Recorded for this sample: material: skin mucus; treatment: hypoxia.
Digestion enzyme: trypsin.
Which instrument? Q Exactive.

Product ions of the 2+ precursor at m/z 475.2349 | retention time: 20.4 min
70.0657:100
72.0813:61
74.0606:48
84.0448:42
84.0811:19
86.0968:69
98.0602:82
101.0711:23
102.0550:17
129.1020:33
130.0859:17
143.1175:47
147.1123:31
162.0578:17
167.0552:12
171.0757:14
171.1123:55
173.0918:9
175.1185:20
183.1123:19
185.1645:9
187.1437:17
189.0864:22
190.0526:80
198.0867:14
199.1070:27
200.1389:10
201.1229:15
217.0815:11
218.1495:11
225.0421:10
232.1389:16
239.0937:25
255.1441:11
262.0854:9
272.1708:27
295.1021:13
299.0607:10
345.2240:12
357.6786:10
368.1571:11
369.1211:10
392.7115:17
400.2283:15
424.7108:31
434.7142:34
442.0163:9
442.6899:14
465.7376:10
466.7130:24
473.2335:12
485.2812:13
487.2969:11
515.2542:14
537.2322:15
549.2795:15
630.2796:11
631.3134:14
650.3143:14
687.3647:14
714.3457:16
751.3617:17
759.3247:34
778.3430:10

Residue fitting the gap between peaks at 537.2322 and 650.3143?
Gap 113.0821: leucine or isoleucine (L/I), residue mass 113.0841.

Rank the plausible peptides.
1. TPTIDQM[Oxidation]K | 99%

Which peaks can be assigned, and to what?
147.1123 y1 | 537.2322 y4 | 650.3143 y5 | 751.3617 y6 | 424.7108 y7 2+ | 199.1070 b2 | 129.1020 y1-H2O | 130.0859 y1-NH3 | 473.2335 y4-CH4SO | 687.3647 y6-CH4SO | 392.7115 y7-CH4SO 2+ | 74.0606 a1 | 171.1123 a2 | 70.0657 Imm-P | 84.0448 Imm-Q-NH3 | 84.0811 Imm-K-NH3 | 86.0968 Imm-L/I | 101.0711 Imm-Q

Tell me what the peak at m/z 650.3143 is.
At m/z 650.3143: y5, corresponding to the last 5 residues (IDQMK), charge 1+.

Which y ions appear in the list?
y1, y4, y5, y6 and y7.

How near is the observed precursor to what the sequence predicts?
The mass error is -3.6 ppm, as the calculated m/z is 475.2366.

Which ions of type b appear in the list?
b2.